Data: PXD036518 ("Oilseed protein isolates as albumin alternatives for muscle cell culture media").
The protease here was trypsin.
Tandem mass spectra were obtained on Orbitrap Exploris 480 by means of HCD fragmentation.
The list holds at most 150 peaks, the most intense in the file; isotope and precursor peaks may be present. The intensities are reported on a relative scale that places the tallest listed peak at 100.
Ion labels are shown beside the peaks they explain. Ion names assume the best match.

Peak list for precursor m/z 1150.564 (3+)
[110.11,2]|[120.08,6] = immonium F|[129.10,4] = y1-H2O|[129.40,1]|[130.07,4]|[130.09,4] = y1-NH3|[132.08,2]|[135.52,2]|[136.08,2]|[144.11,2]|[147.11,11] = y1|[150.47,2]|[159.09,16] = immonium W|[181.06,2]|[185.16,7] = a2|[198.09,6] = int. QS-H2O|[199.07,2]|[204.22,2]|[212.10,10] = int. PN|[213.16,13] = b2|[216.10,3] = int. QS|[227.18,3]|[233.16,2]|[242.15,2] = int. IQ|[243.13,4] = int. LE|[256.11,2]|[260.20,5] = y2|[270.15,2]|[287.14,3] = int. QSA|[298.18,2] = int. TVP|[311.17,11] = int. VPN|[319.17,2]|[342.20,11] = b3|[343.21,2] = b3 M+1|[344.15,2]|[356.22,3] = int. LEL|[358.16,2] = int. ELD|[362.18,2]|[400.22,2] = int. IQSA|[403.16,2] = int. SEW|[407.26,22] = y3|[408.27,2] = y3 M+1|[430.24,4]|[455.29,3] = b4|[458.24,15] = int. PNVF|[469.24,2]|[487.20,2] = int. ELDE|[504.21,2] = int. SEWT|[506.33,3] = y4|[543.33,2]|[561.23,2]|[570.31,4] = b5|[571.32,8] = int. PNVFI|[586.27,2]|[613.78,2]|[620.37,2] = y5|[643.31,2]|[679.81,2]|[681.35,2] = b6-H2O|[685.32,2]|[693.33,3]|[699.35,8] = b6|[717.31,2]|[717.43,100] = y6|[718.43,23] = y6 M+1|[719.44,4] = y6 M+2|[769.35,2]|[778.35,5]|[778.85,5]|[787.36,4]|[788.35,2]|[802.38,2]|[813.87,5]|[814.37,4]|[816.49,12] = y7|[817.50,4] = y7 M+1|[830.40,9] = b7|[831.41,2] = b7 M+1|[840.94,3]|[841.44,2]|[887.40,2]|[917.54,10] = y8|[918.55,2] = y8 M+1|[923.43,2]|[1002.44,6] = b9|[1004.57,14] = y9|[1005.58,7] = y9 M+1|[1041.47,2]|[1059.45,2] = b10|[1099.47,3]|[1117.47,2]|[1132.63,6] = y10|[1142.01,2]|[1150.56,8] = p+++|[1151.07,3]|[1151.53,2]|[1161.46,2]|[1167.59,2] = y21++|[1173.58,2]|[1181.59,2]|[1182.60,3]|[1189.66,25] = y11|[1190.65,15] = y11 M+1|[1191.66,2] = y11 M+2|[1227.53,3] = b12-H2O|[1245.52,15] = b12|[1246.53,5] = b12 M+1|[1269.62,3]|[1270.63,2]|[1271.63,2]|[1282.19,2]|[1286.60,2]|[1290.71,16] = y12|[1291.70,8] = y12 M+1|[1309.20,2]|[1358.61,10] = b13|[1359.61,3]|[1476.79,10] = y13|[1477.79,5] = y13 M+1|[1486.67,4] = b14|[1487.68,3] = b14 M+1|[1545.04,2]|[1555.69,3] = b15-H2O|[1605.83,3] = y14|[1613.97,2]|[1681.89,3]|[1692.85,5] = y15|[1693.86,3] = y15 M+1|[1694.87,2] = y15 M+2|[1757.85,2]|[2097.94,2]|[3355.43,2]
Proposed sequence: VLELDEMGDGGEIQSALSEWTGQSTVPNVFIK
Match confidence: very high, 99%
Formula: C151H237N37O53S | Share of listed intensity explained: 78% | Cleavages seen: 27 of 31